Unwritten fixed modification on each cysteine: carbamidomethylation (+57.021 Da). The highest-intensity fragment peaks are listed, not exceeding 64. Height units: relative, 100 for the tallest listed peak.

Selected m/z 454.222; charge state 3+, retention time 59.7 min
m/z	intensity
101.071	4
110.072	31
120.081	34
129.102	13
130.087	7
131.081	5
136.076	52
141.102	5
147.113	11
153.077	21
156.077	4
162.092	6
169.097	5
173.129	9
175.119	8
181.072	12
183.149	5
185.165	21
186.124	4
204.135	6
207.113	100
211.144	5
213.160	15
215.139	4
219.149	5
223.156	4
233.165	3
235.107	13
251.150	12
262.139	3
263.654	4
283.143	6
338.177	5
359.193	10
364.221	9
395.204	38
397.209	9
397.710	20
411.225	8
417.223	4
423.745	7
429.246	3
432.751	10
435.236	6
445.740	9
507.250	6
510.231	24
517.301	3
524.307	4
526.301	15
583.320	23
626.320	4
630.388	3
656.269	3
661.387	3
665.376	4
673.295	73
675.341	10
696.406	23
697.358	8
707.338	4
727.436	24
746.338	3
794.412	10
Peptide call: HLPSYQEFPDK
Match probability: 98%
Chemical formula: C63H89N15O19
Monoisotopic mass: 1359.6459 Da
Explained intensity: 24%
Bond coverage: 5 of 10
Fragment assignments:
| m/z | ion |
|---|---|
| 136.076 | immonium Y |
| 120.081 | immonium F |
| 110.072 | immonium H |
| 129.102 | y1-H2O |
| 251.150 | b2 |
| 147.113 | y1 |
| 359.193 | y3 |
| 130.087 | y1-NH3 |
| 435.236 | b4 |
| 223.156 | a2 |
| 101.071 | immonium Q |
| 417.223 | b4-H2O |
| 746.338 | y6-NH3 |
| 262.139 | y2 |

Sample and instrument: Enzyme: trypsin. Acquired with HCD fragmentation.